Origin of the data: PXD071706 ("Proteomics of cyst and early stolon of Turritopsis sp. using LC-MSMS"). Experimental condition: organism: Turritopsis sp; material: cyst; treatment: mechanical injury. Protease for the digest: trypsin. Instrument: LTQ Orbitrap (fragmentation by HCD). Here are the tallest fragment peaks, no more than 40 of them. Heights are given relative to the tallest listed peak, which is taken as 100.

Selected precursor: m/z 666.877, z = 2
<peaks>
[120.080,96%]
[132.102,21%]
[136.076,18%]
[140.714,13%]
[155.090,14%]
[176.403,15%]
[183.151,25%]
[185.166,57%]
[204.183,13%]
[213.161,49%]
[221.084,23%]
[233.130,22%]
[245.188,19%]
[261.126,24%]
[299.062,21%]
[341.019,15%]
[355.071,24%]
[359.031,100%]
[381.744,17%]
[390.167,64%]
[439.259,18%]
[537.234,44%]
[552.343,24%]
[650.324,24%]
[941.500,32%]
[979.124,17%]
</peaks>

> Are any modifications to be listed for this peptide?
The answer is no.

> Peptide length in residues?
11 amino acid residues.

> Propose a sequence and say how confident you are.
LVEPIPYEFII
Confidence in the match: 99%
Other possibilities: none

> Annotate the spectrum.
120.080 [Imm-F], 132.102 [y1], 136.076 [Imm-Y], 185.166 [a2], 213.161 [b2], 233.130 [int. PY-28], 245.188 [y2], 261.126 [int. PY], 390.167 [int. PYE], 439.259 [b4], 537.234 [int. PYEF], 552.343 [b5], 650.324 [int. PYEFI], 941.500 [b8]

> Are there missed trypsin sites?
No.

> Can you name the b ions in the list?
b2, b4, b5 and b8.